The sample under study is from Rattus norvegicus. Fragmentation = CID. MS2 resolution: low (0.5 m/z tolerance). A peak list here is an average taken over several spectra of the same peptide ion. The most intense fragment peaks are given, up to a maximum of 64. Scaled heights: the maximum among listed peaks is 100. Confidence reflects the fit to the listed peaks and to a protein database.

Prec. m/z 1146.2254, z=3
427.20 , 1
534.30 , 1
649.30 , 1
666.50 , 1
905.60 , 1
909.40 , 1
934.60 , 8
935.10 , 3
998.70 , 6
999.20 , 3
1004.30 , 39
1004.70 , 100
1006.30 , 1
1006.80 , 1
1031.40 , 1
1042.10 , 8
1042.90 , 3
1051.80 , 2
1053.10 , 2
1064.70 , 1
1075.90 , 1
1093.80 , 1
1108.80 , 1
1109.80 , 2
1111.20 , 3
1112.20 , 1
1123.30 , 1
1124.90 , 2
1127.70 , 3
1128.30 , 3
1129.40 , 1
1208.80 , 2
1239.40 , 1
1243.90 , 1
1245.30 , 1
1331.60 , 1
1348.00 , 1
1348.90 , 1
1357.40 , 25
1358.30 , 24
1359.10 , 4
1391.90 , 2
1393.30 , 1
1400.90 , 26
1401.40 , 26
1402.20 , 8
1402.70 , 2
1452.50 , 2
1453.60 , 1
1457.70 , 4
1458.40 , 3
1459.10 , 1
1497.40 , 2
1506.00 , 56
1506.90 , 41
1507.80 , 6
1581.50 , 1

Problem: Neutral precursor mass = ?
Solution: 3435.654 Da, found by subtracting 1.00728 from the m/z and multiplying the difference by 3.

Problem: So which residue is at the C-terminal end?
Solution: Residue: lysine (K).

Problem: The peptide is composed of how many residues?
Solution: The peptide has 31 residues.

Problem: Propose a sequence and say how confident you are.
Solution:
1. C[Pyro-carbamidomethyl]GLLPISPEALSLGEVAYHDYHGILVDEEEK: 0.99

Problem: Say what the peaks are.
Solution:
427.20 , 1 [n/a]
534.30 , 1 [n/a]
649.30 , 1 [n/a]
666.50 , 1 [n/a]
905.60 , 1 [n/a]
909.40 , 1 [n/a]
934.60 , 8 [n/a]
935.10 , 3 [n/a]
998.70 , 6 [n/a]
999.20 , 3 [n/a]
1004.30 , 39 [y27+++]
1004.70 , 100 [n/a]
1006.30 , 1 [n/a]
1006.80 , 1 [n/a]
1031.40 , 1 [n/a]
1042.10 , 8 [y28+++]
1042.90 , 3 [n/a]
1051.80 , 2 [n/a]
1053.10 , 2 [n/a]
1064.70 , 1 [n/a]
1075.90 , 1 [n/a]
1093.80 , 1 [n/a]
1108.80 , 1 [n/a]
1109.80 , 2 [n/a]
1111.20 , 3 [n/a]
1112.20 , 1 [n/a]
1123.30 , 1 [n/a]
1124.90 , 2 [n/a]
1127.70 , 3 [n/a]
1128.30 , 3 [n/a]
1129.40 , 1 [n/a]
1208.80 , 2 [n/a]
1239.40 , 1 [n/a]
1243.90 , 1 [n/a]
1245.30 , 1 [n/a]
1331.60 , 1 [n/a]
1348.00 , 1 [n/a]
1348.90 , 1 [n/a]
1357.40 , 25 [y24++]
1358.30 , 24 [n/a]
1359.10 , 4 [n/a]
1391.90 , 2 [n/a]
1393.30 , 1 [n/a]
1400.90 , 26 [y25++]
1401.40 , 26 [n/a]
1402.20 , 8 [n/a]
1402.70 , 2 [n/a]
1452.50 , 2 [n/a]
1453.60 , 1 [n/a]
1457.70 , 4 [y26++]
1458.40 , 3 [n/a]
1459.10 , 1 [n/a]
1497.40 , 2 [n/a]
1506.00 , 56 [y27++]
1506.90 , 41 [n/a]
1507.80 , 6 [n/a]
1581.50 , 1 [n/a]

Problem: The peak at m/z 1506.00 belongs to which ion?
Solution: m/z 1506.00 is labelled y27++, which refers to the last 27 residues (PISPEALSLGEVAYHDYHGILVDEEEK), charge 2+.

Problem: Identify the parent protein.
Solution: Alpha-adducin (Add1, Q63028), residues 253 to 283.